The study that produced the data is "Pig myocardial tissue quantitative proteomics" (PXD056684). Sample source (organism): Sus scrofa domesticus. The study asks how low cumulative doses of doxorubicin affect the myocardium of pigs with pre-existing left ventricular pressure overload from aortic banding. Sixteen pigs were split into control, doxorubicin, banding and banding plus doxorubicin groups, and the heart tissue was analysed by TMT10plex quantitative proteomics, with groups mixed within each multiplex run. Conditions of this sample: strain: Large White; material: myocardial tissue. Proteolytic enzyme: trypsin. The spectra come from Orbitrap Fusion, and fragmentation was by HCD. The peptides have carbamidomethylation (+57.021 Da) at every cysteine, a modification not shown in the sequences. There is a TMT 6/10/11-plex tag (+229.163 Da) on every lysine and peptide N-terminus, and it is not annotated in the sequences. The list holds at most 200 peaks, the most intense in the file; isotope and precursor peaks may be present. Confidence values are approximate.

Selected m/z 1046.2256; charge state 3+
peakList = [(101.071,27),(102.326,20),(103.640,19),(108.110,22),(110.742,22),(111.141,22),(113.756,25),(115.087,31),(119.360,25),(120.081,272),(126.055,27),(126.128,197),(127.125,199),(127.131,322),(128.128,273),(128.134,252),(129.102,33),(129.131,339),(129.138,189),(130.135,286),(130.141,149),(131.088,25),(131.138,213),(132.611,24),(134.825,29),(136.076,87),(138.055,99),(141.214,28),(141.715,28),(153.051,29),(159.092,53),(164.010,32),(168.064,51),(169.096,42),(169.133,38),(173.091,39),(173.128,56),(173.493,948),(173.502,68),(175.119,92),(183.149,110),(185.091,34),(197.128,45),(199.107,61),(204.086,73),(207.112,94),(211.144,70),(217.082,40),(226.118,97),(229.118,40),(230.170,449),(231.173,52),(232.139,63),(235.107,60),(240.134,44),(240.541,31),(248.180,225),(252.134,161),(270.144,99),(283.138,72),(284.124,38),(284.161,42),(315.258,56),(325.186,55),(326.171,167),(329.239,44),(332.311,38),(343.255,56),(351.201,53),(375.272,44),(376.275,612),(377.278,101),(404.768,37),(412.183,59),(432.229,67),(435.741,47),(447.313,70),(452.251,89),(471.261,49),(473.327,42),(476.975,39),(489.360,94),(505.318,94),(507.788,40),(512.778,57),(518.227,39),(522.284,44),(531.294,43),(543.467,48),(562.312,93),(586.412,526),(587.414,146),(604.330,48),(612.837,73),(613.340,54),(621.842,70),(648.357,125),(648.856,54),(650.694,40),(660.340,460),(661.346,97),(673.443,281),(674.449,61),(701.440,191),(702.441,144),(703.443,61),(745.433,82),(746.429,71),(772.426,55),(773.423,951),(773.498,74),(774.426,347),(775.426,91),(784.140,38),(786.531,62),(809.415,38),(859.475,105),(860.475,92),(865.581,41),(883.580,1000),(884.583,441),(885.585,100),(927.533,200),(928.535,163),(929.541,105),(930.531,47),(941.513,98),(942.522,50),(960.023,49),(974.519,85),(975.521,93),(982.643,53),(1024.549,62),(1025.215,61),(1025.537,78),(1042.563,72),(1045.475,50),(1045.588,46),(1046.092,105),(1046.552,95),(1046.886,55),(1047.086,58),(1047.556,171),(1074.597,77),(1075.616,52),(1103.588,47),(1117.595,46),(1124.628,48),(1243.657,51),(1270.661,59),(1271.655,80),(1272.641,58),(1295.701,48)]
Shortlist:
1. SDVEIPATVTAFSFEDDTVPLSPLK, 99%
Elemental formula: C137[13C]8H228N28[15N]2O46; Calculated monoisotopic mass: 3135.6633 Da; Mass error: -2.7 ppm; Intensity explained: 58%; Cleavages seen: 13 of 24; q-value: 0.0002; Source protein: Adducin 3 (ADD3, A0A8D1HCF3); Residues: 402-426; Species: Sus scrofa; Neutral mass: 3135.655 Da; Residues whose order the peaks leave open: S1-D2, P6-A7, V9-T18
Fragment assignments: imm(F) (120.08) | reporter ion (126.13) | reporter ion (127.13) | reporter ion (127.13) | reporter ion (128.13) | reporter ion (128.13) | reporter ion (129.13) | reporter ion (129.14) | reporter ion (130.14) | reporter ion (130.14) | reporter ion (131.14) | internal PA (169.10) | internal VP-CO (169.13) | internal AT (173.09) | internal IP-CO (183.15) | internal SP (185.09) | internal VP (197.13) | internal FS-CO (207.11) | internal IP (211.14) | internal DT (217.08) | internal VE (229.12) | whole tag (230.17) | whole tag iso1 (231.17) | internal FS (235.11) | internal PAT-H2O (252.13) | internal PAT (270.14) | y(1) (376.28) | y(1) iso1 (377.28) | b(2) (432.23) | y(2) (489.36) | b(3) (531.29) | y(3) (586.41) | y(3) iso1 (587.41) | b(4) (660.34) | b(4) iso1 (661.35) | y(4) (673.44) | y(4) iso1 (674.45) | a(5) (745.43) | b(5) (773.42) | b(5) iso1 (774.43) | b(5) iso2 (775.43) | y(5) (786.53) | y(6) (883.58) | y(6) iso1 (884.58) | y(6) iso2 (885.59) | b(7) (941.51) | b(7) iso1 (942.52) | y(7) (982.64) | b(8)-H2O (1024.55) | b(8) (1042.56) | b(11)-H2O (1295.70)